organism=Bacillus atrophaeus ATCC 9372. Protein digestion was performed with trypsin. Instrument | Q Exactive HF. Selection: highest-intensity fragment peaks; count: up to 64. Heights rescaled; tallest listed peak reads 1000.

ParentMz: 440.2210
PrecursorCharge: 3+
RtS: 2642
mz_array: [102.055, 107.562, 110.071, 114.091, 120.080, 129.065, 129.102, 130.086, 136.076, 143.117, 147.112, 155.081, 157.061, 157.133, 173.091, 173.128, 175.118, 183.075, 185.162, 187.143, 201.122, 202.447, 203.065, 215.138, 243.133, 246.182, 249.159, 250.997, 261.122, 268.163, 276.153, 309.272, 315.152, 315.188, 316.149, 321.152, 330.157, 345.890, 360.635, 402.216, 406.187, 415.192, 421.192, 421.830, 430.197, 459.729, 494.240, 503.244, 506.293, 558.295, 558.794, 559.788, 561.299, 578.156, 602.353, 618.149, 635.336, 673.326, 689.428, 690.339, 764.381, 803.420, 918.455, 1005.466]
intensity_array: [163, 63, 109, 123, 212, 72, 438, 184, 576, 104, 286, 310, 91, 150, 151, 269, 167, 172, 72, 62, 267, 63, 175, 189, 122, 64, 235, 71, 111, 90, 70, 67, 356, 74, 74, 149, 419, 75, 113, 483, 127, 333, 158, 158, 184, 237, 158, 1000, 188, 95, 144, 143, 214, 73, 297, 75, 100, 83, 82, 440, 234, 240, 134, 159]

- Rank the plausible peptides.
  EAISDLEEREK (99%)

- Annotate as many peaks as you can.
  [(102.06, "a1"), (129.10, "y1-H2O"), (130.09, "y1-NH3"), (147.11, "y1"), (173.09, "a2"), (183.08, "b2-H2O"), (276.15, "y2"), (316.15, "internal ISD"), (402.22, "y6^2"), (415.19, "internal EER"), (459.73, "y7^2"), (494.24, "y8-H2O^2"), (503.24, "y8^2"), (559.79, "y9^2"), (561.30, "y4"), (673.33, "y5-NH3"), (690.34, "y5"), (803.42, "y6"), (918.46, "y7"), (1005.47, "y8")]

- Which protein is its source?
  RNA polymerase sigma factor (BATR1942_10005, A0ABN3ZBG1), residues 198 to 208.

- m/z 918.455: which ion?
  The peak at m/z 918.455 is assigned to y7, which represents the last 7 residues (DLEEREK), charge 1+.